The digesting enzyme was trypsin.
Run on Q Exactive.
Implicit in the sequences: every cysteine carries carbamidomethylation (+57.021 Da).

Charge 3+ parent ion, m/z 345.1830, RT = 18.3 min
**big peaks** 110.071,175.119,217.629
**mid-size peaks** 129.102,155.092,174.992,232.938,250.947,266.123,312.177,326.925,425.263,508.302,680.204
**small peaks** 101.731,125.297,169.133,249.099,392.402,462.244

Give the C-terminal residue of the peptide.
R (arginine).

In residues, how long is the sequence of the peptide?
Number of residues: 8.

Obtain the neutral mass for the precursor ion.
It comes to 1032.527 Da, via (m/z − 1.00728) × 3.

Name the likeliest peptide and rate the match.
HQPVM(+15.99)LHR
Assignment confidence: 0.99

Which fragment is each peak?
110.071 H immonium, 175.119 y1+, 249.099 b2-NH3+, 266.123 b2+, 312.177 y2+, 425.263 y3+, 462.244 b4+

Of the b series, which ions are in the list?
b2 and b4.

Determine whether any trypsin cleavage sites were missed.
None.

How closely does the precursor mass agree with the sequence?
The mass error is -1.5 ppm, as the calculated m/z is 345.1835.